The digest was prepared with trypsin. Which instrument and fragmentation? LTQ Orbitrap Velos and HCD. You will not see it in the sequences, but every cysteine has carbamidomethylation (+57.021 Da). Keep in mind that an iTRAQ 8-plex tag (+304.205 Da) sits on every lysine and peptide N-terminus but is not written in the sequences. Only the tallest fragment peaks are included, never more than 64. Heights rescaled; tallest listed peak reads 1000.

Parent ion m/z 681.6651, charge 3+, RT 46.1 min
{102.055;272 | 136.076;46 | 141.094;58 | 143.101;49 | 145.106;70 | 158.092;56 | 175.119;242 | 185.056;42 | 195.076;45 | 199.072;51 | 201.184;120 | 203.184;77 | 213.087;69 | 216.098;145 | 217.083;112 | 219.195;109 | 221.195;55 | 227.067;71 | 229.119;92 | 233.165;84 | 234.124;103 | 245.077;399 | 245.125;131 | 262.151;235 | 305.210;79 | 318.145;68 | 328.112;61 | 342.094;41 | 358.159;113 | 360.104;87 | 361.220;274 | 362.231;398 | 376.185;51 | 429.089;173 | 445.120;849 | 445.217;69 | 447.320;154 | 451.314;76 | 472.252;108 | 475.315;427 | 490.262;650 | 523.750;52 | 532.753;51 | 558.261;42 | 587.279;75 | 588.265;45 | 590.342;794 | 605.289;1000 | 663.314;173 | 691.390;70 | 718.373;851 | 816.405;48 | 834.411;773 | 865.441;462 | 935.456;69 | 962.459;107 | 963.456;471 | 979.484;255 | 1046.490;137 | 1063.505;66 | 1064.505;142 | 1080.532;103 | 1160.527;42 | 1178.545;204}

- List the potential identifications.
  GLDEDETNFLDEVSR, secure, 99%

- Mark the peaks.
  102.06 E immonium; 158.09 y1-NH3; 175.12 y1; 216.10 int. TN; 217.08 int. DE-CO; 227.07 int. DE-H2O; 229.12 int. LD; 245.08 int. DE; 245.13 y2-NH3; 262.15 y2; 305.21 whole tag; 342.09 int. DED-H2O; 358.16 int. LDE; 360.10 int. DED; 361.22 y3; 362.23 b1; 376.19 int. FLD; 447.32 a2; 472.25 y4-H2O; 475.32 b2; 490.26 y4; 587.28 y5-H2O; 588.27 y5-NH3; 590.34 b3; 605.29 y5; 718.37 y6; 816.41 b5-H2O; 834.41 b5; 865.44 y7; 935.46 a6; 962.46 y8-NH3; 963.46 b6; 979.48 y8; 1046.49 b7-H2O; 1063.51 y9-NH3; 1064.51 b7; 1080.53 y9; 1160.53 b8-H2O; 1178.55 b8

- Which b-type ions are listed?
  b1, b2, b3, b5, b6, b7 and b8.

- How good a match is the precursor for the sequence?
  We calculate m/z 681.6655, so the error is -0.6 ppm.